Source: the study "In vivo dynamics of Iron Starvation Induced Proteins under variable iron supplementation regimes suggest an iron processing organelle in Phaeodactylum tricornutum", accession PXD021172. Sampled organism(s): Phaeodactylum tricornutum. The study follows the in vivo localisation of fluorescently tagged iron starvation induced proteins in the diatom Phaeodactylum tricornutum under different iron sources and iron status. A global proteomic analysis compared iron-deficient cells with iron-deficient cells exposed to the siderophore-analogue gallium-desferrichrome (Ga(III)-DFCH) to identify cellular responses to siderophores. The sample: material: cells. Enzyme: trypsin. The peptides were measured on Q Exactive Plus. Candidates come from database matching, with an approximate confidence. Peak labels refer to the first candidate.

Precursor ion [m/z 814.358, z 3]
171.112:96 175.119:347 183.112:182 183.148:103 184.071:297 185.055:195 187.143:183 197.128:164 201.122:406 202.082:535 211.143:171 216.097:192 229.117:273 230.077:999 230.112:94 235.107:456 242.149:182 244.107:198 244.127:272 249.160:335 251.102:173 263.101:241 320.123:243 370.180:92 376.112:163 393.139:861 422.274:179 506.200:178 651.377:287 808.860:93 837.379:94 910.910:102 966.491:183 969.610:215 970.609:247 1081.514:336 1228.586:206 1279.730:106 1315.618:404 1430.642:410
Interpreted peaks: 422.27 y3 +FKK; 651.38 y5 +TQ; 966.49 y7 +EE(+57.02); 1081.51 y8 +D; 1228.59 y9 +F; 1315.62 y10 +S; 1430.64 y11 +D; 808.86 y12 2+ +W; 837.38 y13 2+ +G; 910.91 y14 2+ +F; 230.08 b2 +ND; 393.14 b3 +Y; 376.11 b3-NH3; 202.08 a2; 201.12 int. ID-CO; 229.12 int. ID; 230.11 int. TQ; 235.11 int. SF; 244.11 int. GW; 263.10 int. DF; 320.12 int. DFG; 506.20 int. DFGW
Putative peptide: NDYIDFGWDSFDEE(+57.02)TQFKK, 0.35; alternatively NDYIDFGWDSFDE(+57.02)ETQFKK, 0.35; alternatively another sequence or form, 0.30
The fragments leave the site open.
Measured neutral mass: 2440.052 Da